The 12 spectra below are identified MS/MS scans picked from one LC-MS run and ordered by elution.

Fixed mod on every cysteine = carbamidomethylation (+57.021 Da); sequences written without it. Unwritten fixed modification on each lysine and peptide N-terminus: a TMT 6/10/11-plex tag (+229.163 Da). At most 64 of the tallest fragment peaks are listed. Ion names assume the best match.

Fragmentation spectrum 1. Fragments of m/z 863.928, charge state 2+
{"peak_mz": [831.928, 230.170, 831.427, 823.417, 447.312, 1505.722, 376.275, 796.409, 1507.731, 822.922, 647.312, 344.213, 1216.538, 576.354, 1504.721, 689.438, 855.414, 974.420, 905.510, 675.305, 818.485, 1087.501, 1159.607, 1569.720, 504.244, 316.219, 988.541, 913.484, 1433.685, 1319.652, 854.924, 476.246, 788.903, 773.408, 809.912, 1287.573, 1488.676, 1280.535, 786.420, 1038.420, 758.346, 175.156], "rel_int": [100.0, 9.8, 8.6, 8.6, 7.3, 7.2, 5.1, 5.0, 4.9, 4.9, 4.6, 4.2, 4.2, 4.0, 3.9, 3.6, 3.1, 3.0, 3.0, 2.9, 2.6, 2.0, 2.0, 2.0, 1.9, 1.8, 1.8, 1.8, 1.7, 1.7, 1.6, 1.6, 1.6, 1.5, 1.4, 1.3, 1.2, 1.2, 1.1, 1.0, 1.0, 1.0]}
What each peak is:
230.17 → intact tag
316.22 → a1
344.21 → b1
376.28 → y1
447.31 → y2
476.25 → a2
504.24 → b2
576.35 → y3
647.31 → a4
675.31 → b4
689.44 → y4
758.35 → b5-CH4SO
818.49 → y5
831.93 → parent-CH4SO(2+)
854.92 → parent-H2O(2+)
855.41 → parent-NH3(2+)
905.51 → y6
974.42 → b7-CH4SO
1038.42 → b7
1087.50 → b8-CH4SO
1159.61 → y9-CH4SO
1216.54 → b9-CH4SO
1280.54 → b9
1287.57 → b10-CH4SO
1319.65 → y10-CH4SO
Best match: NCGNM(+15.99)SEIEAK
Conf.: very strong, 99%
Close rivals: none found
Neutral mass: 1725.841 Da
Order not shown by the fragments: G3-N4

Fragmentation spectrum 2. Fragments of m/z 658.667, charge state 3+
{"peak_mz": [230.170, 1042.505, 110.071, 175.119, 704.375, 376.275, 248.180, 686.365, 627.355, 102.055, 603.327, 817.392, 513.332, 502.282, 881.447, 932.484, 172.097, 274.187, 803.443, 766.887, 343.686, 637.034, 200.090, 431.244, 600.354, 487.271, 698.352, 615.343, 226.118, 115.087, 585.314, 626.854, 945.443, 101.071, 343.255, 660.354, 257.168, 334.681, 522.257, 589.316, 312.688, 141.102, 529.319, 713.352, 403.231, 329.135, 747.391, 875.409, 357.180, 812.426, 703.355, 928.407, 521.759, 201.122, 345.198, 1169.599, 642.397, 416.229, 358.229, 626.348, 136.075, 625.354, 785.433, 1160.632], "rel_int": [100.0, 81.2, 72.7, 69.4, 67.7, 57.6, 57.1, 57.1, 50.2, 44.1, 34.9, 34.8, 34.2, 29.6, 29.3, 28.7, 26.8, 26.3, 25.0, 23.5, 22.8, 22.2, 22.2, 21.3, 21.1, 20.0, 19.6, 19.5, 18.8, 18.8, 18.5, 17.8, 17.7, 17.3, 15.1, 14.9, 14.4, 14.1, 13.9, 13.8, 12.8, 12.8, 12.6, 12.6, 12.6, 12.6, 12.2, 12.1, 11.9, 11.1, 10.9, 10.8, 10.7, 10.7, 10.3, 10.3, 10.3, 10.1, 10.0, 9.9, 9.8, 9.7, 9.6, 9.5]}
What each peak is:
101.07 → Q immonium
102.06 → E immonium
175.12 → y1
230.17 → intact tag
274.19 → y2
403.23 → y3
431.24 → b2
502.28 → b3
521.76 → y8(2+)
522.26 → y8(2+) M+1
585.31 → b4-H2O
589.32 → y4
603.33 → b4
686.37 → b5-H2O
703.36 → y5
704.38 → b5
785.43 → b6-H2O
803.44 → b6
817.39 → y6
932.48 → b7
945.44 → y7
1042.51 → y8
Best match: NSATTVEPQNNWEVR
Conf.: very strong, 99%
Close rivals: none found
Neutral mass: 1972.979 Da
Order not shown by the fragments: N1-S2

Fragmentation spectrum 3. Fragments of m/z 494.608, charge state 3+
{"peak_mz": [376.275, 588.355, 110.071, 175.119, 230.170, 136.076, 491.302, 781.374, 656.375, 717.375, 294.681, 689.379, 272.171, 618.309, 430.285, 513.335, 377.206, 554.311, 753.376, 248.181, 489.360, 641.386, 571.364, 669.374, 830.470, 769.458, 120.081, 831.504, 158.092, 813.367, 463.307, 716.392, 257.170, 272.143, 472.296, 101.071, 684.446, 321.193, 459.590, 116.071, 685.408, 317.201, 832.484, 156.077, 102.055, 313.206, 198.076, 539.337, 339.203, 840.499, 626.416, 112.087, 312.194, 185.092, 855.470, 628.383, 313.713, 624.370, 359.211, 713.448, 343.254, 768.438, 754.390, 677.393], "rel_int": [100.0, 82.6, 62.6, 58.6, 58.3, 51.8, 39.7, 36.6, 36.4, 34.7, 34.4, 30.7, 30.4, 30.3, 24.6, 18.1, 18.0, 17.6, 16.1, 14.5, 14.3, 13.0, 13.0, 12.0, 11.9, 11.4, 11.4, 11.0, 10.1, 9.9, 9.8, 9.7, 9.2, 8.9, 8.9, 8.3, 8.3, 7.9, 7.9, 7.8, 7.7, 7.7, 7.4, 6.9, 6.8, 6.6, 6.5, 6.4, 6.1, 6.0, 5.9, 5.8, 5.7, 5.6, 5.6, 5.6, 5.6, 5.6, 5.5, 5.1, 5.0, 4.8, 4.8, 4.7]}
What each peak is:
136.08 → Y immonium
230.17 → intact tag
294.68 → y3(2+)
376.28 → y1
377.21 → b1
491.30 → y2
554.31 → b4-CH4SO
588.36 → y3
618.31 → b4
717.38 → b5-CH4SO
753.38 → a5
781.37 → b5
Best match: M(+15.99)PSGYIPDK
Conf.: very strong, 99%
Close rivals: none found
Neutral mass: 1480.802 Da
Order not shown by the fragments: P2-G4

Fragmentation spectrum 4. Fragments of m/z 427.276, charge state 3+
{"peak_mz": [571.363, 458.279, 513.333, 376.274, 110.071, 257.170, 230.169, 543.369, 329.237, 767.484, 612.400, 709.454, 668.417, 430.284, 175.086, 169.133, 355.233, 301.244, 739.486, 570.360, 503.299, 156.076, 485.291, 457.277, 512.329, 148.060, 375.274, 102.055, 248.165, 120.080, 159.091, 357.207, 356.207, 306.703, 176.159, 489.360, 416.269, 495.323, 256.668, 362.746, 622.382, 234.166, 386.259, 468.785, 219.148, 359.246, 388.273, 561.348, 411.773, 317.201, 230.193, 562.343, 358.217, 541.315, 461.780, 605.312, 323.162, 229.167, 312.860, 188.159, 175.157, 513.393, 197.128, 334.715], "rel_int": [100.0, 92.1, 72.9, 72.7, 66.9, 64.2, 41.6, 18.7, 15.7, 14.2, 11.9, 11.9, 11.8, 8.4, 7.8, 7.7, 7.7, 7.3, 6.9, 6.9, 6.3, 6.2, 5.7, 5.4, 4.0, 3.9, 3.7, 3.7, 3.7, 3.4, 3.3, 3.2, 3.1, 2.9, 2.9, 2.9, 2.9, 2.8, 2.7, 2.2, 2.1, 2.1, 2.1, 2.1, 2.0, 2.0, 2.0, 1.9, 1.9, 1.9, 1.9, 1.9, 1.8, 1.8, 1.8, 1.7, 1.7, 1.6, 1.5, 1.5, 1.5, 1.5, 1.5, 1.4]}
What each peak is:
102.06 → E immonium
110.07 → H immonium
169.13 → internal PV-CO
197.13 → internal PV
230.17 → intact tag
257.17 → y2(2+)
301.24 → a1
306.70 → y3(2+)
329.24 → b1
355.23 → y4(2+)
359.25 → y1-NH3
376.27 → y1
411.77 → y5(2+)
430.28 → a2
458.28 → b2
495.32 → y2-H2O
513.33 → y2
543.37 → a3
571.36 → b3
612.40 → y3
668.42 → b4
709.45 → y4
739.49 → a5
767.48 → b5
Best match: VEIPVHK
Conf.: very strong, 99%
Close rivals: none found
Neutral mass: 1278.806 Da
Order not shown by the fragments: none

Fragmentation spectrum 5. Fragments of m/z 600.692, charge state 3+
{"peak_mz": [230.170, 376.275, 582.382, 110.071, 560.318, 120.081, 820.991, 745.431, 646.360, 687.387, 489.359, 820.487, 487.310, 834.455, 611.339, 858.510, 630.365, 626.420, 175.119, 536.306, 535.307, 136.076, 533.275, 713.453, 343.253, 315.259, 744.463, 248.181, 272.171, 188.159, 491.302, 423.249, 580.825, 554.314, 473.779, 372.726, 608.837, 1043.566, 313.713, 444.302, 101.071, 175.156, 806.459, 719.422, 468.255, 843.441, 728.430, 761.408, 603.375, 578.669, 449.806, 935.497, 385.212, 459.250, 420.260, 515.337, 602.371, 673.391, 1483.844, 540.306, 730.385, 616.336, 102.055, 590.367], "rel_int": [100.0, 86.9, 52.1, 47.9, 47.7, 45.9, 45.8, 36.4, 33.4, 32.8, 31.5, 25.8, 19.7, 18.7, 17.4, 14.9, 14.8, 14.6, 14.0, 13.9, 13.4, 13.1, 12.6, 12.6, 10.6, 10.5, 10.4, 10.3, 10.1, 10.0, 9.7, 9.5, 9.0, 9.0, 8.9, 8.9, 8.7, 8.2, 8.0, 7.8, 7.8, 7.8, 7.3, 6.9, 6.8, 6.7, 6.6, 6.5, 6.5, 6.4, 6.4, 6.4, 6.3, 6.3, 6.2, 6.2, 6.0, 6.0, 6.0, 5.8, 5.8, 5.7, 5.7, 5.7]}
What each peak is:
101.07 → Q immonium
110.07 → H immonium
230.17 → intact tag
313.71 → y3(2+)
376.28 → y1
489.36 → y2
533.28 → b3
626.42 → y3
646.36 → b4
713.45 → y4
728.43 → y11(2+)
745.43 → b5
858.51 → b6
Best match: DTSIVLTQSHIK
Conf.: very strong, 99%
Close rivals: none found
Neutral mass: 1799.054 Da
Order not shown by the fragments: T2-S3, T7-Q8

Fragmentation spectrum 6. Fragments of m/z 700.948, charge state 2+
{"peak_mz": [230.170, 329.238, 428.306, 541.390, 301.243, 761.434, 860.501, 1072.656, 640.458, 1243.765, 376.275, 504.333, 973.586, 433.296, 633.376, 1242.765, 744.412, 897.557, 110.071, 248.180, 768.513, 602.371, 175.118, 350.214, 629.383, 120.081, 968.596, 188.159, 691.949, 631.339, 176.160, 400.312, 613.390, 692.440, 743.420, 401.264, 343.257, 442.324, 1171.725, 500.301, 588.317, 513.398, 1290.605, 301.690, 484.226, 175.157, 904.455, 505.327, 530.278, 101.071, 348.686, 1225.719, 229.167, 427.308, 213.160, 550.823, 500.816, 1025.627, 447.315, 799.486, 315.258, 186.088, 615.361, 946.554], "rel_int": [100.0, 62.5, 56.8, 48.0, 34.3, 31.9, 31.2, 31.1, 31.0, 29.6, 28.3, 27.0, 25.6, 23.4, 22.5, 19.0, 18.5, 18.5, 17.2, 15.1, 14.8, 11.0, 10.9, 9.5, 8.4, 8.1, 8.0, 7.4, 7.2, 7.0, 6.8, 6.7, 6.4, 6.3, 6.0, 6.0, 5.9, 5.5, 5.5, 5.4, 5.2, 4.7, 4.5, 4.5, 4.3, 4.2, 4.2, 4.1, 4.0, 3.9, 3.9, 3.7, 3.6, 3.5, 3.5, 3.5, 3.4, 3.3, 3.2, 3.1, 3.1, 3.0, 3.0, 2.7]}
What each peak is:
101.07 → Q immonium
213.16 → internal VL
230.17 → intact tag
301.24 → a1
329.24 → b1
376.28 → y1
400.31 → a2
428.31 → b2
433.30 → y2
504.33 → y3
513.40 → a3
541.39 → b3
615.36 → y4-H2O
633.38 → y4
640.46 → b4
743.42 → y5-H2O
744.41 → y5-NH3
761.43 → y5
768.51 → b5
860.50 → y6
897.56 → b6
968.60 → b7
973.59 → y7
1072.66 → y8
Best match: VVLVQEAGK
Conf.: very strong, 99%
Close rivals: none found
Neutral mass: 1399.881 Da
Order not shown by the fragments: none
Probable second peptide in the scan: LCQLCQGSGGIPPEK [z=3] - y3 602.37, b3 631.34, b5 904.46, b10 1290.61

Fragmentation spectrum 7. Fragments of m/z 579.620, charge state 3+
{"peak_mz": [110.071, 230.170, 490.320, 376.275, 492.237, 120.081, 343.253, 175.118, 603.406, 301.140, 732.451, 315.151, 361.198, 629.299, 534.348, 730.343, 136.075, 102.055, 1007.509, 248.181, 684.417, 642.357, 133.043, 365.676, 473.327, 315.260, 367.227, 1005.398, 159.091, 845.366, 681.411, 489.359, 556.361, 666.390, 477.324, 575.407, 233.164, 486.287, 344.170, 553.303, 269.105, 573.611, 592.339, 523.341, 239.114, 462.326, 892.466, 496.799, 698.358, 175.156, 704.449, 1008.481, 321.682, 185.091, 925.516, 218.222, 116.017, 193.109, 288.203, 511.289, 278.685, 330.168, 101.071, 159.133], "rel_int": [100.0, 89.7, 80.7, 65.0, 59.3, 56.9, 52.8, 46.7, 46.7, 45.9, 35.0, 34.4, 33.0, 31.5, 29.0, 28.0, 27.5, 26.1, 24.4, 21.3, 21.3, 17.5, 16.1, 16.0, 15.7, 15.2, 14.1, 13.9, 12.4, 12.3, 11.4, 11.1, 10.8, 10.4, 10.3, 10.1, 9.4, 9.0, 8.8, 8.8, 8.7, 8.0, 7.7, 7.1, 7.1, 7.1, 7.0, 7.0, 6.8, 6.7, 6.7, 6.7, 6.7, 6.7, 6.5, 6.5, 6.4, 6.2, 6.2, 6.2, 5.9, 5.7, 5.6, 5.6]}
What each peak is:
102.06 → E immonium
110.07 → H immonium
120.08 → F immonium
133.04 → C(cam) immonium
159.09 → W immonium
175.12 → y1
230.17 → intact tag
239.11 → internal TH
269.11 → internal HM
315.15 → y4(2+)
315.26 → a1
343.25 → b1
344.17 → y2-NH3
361.20 → y2
365.68 → y5(2+)
462.33 → a2
490.32 → b2
492.24 → y3
573.61 → parent-H2O(3+)
575.41 → a3
603.41 → b3
629.30 → y4
704.45 → a4
730.34 → y5
732.45 → b4
845.37 → y6
1005.40 → y7
1007.51 → b6
Best match: LFLECDTHMWR
Conf.: very strong, 99%
Close rivals: none found
Neutral mass: 1735.838 Da
Order not shown by the fragments: none

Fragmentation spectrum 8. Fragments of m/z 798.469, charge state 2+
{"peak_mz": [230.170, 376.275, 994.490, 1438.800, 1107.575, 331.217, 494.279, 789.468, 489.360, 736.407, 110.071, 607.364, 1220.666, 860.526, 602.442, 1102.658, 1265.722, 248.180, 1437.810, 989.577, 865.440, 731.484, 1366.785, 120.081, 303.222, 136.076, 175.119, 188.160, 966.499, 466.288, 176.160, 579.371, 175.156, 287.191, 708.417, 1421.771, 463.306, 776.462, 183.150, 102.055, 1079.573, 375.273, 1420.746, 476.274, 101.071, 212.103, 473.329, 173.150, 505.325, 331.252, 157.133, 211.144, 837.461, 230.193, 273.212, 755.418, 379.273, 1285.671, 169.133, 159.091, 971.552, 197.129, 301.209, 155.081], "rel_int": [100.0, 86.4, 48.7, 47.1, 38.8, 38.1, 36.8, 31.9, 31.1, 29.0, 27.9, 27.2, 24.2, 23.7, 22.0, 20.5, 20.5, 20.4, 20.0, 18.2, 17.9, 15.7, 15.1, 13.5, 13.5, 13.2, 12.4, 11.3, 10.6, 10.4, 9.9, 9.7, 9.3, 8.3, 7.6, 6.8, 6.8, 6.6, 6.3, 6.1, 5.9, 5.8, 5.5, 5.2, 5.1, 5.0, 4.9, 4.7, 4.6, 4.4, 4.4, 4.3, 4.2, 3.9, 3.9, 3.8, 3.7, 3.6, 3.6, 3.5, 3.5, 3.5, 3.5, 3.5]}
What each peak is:
102.06 → E immonium
136.08 → Y immonium
230.17 → intact tag
303.22 → a1
331.22 → b1
376.28 → y1
466.29 → a2
476.27 → b2-H2O
489.36 → y2
494.28 → b2
579.37 → a3
602.44 → y3
607.36 → b3
708.42 → a4
731.48 → y4
736.41 → b4
789.47 → parent-H2O(2+)
860.53 → y5
865.44 → b5
966.50 → a6
971.55 → y6-H2O
989.58 → y6
994.49 → b6
1102.66 → y7
1107.58 → b7
1220.67 → b8
1265.72 → y8
Best match: TYLEEELIK
Conf.: very strong, 99%
Close rivals: none found
Neutral mass: 1594.923 Da
Order not shown by the fragments: none

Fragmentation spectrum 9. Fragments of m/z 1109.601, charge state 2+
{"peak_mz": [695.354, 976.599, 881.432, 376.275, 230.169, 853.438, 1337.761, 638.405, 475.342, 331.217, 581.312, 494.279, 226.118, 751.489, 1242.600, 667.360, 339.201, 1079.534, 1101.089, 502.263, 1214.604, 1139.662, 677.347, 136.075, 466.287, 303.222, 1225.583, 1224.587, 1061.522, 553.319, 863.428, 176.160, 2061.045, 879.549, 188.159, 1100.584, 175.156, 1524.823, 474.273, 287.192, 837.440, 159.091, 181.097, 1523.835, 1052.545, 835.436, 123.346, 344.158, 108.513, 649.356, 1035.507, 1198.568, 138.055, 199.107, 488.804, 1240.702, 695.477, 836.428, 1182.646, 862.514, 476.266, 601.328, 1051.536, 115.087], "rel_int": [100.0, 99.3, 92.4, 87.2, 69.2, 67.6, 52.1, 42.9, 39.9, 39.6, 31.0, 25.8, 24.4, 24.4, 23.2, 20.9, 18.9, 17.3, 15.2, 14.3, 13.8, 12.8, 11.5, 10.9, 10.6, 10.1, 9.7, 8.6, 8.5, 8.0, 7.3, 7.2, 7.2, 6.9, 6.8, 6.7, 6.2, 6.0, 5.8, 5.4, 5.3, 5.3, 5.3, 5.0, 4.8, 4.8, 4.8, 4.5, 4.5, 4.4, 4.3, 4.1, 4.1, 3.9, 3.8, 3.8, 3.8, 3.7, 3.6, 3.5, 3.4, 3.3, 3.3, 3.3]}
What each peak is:
136.08 → Y immonium
159.09 → W immonium
181.10 → internal PT-H2O
199.11 → internal PT
226.12 → internal PQ
230.17 → intact tag
303.22 → a1
331.22 → b1
339.20 → internal PQL
376.28 → y1
466.29 → a2
475.34 → y2
476.27 → b2-H2O
494.28 → b2
502.26 → internal YPQL
553.32 → a3
581.31 → b3
601.33 → internal PQLYV
638.41 → y3
667.36 → a4
677.35 → b4-H2O
695.35 → b4
751.49 → y4
853.44 → a5
862.51 → y5-NH3
863.43 → b5-H2O
879.55 → y5
881.43 → b5
976.60 → y6
1051.54 → a7
1061.52 → b7-H2O
1079.53 → b7
1100.58 → parent-H2O(2+)
1101.09 → parent-NH3(2+)
1139.66 → y7
1214.60 → a8
1224.59 → b8-H2O
1225.58 → b8-H2O M+1
1240.70 → y8
1242.60 → b8
1337.76 → y9
1523.84 → y10
Best match: TYSNWPTYPQLYVK
Conf.: very strong, 99%
Close rivals: none found
Neutral mass: 2217.187 Da
Order not shown by the fragments: none

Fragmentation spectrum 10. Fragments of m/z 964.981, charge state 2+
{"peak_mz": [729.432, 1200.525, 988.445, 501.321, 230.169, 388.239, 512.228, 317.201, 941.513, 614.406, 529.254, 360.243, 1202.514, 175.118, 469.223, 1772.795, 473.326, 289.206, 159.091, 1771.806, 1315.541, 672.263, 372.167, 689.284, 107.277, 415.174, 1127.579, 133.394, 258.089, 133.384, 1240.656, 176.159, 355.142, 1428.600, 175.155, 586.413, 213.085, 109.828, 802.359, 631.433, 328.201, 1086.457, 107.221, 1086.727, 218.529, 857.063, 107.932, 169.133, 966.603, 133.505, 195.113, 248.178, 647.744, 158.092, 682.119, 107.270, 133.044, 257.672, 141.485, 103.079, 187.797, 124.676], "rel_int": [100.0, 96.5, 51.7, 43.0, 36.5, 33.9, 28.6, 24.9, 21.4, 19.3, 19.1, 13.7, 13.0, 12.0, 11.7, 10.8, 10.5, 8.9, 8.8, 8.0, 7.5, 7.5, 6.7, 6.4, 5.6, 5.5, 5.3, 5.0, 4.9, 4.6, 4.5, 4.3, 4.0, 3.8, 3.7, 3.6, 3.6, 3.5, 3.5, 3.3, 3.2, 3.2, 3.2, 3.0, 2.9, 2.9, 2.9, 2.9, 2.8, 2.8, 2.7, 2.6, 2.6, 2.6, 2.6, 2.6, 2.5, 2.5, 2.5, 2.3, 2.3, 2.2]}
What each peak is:
133.04 → C(cam) immonium
158.09 → y1-NH3
159.09 → W immonium
175.12 → y1
195.11 → internal PP
213.09 → internal DP
230.17 → intact tag
258.09 → internal CP
289.21 → a1
317.20 → b1
355.14 → internal CPP
360.24 → a2
388.24 → b2
415.17 → y3-NH3
473.33 → a3
501.32 → b3
512.23 → y4-NH3
529.25 → y4
586.41 → a4
614.41 → b4
672.26 → y5-NH3
689.28 → y5
729.43 → b5
802.36 → y6
941.51 → b7
988.45 → y7
1086.46 → y8-NH3
1127.58 → b8
1200.53 → y9
1315.54 → y10
Best match: SALLDPDWICPPCR
Conf.: very strong, 99%
Close rivals: none found
Neutral mass: 1927.947 Da
Order not shown by the fragments: P6-D7, P11-C13

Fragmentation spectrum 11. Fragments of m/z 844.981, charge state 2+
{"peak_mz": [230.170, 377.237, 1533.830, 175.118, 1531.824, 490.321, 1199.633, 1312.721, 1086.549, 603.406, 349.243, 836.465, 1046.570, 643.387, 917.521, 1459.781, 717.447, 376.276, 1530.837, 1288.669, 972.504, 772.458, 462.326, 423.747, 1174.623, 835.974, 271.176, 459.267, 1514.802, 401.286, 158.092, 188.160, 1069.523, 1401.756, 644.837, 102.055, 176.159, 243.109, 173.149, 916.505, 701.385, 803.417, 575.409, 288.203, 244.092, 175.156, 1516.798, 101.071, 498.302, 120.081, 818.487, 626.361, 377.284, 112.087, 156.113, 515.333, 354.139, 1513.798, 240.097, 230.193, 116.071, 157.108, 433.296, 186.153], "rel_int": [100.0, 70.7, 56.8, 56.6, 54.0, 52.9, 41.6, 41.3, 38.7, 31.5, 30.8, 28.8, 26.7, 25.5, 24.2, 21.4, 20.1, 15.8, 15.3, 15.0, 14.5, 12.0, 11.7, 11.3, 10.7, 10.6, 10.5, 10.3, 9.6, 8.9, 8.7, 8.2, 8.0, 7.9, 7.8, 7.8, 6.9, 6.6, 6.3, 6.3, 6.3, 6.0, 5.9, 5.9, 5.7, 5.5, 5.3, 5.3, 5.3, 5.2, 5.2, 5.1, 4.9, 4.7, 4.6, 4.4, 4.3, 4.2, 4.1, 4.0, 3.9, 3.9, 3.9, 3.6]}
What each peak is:
101.07 → Q immonium
102.06 → E immonium
112.09 → R-NH3 immonium
120.08 → F immonium
157.11 → y1-H2O
158.09 → y1-NH3
175.12 → y1
230.17 → intact tag
243.11 → internal QN
244.09 → internal NE
271.18 → y2-NH3
288.20 → y2
349.24 → a1
377.24 → b1
401.29 → y3
462.33 → a2
490.32 → b2
498.30 → y4-NH3
515.33 → y4
575.41 → a3
603.41 → b3
626.36 → y5-NH3
643.39 → y5
717.45 → b4
835.97 → parent-H2O(2+)
836.47 → parent-NH3(2+)
917.52 → b6
972.50 → y8
1046.57 → b7
1069.52 → y9-NH3
1086.55 → y9
1174.62 → b8
1199.63 → y10
1288.67 → b9
1312.72 → y11
1401.76 → b10
Best match: FLLNEAEQNLLR
Conf.: very strong, 99%
Close rivals: none found
Neutral mass: 1687.947 Da
Order not shown by the fragments: E5-A6

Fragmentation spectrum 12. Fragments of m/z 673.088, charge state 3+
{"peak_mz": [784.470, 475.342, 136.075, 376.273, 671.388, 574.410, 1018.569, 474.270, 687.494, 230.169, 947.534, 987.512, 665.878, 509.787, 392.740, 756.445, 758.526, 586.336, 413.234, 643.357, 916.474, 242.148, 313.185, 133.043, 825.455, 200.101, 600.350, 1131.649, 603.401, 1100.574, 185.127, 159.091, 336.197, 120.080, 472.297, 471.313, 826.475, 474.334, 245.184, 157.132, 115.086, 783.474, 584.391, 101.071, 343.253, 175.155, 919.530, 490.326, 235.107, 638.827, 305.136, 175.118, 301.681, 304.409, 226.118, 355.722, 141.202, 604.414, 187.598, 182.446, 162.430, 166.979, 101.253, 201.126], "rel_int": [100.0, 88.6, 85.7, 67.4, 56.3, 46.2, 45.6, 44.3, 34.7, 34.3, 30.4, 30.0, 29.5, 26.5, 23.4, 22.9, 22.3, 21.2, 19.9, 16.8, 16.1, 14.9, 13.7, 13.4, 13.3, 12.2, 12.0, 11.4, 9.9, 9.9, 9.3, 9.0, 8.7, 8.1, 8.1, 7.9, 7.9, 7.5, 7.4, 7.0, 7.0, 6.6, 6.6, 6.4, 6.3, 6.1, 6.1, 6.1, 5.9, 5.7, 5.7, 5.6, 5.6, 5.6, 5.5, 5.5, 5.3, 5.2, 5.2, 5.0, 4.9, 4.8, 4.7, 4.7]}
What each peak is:
101.07 → Q immonium
136.08 → Y immonium
157.13 → internal AL-CO
185.13 → internal AL
200.10 → internal QA
230.17 → intact tag
235.11 → internal YA
242.15 → internal LQ
313.19 → internal LQA
376.27 → y1
472.30 → b2
475.34 → y2
574.41 → y3
600.35 → b3
671.39 → b4
687.49 → y4
758.53 → y5
784.47 → b5
947.53 → b6
1018.57 → b7
1131.65 → b8
Best match: ELQALYALQALVVK
Conf.: very strong, 98%
Close rivals: none found
Neutral mass: 2016.242 Da
Order not shown by the fragments: E1-L2

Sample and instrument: The sample was sourced from Gallus gallus. Conditions of this sample: strain: specific-pathogen-free chicken; material: bursa of Fabricius; fraction: 5. The enzyme used for digestion was trypsin. For these measurements the instrument was Q Exactive Plus and fragmentation was done by HCD.